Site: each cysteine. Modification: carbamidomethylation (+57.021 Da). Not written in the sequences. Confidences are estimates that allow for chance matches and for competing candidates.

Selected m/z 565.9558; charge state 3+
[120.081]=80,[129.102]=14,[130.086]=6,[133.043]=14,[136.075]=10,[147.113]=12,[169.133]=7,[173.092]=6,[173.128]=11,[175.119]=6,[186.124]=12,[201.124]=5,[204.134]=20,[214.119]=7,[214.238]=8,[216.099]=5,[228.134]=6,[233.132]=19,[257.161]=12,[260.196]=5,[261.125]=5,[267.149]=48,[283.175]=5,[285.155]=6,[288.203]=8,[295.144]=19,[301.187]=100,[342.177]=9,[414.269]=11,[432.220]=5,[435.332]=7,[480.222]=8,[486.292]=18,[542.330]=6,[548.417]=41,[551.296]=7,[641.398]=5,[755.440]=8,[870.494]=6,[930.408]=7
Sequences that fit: {"FFAGGVCTTNVQIPGK": 0.99}
PTMs: only the fixed ones | Elemental formula: C76H118N20O22S | Calculated mass: 1694.8450 Da | Error: +0.3 ppm | Matched intensity: 68% | Species: Mus musculus | Measured neutral mass: 1694.846 Da | Residues the ladder does not order: A3-G5, V6-T9
Matched peaks:
301.19,y3
120.08,immonium F
267.15,a2
204.13,y2
295.14,b2
133.04,immonium C(cam)
129.10,y1-H2O
147.11,y1
186.12,y2-H2O
414.27,y4
342.18,internal NVQ
755.44,y7
480.22,b5
214.12,internal NV
228.13,internal VQ
285.16,internal AGGV
542.33,y5
130.09,y1-NH3
641.40,y6
216.10,internal TN
283.18,y3-H2O

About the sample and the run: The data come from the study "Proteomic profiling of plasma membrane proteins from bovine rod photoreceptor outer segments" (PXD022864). The study's record names Bos taurus and Mus musculus. Conditions of this sample: material: retina serial section; section number: 3. Protease for the digest: trypsin. Note that the data were acquired on Q Exactive HF with HCD fragmentation.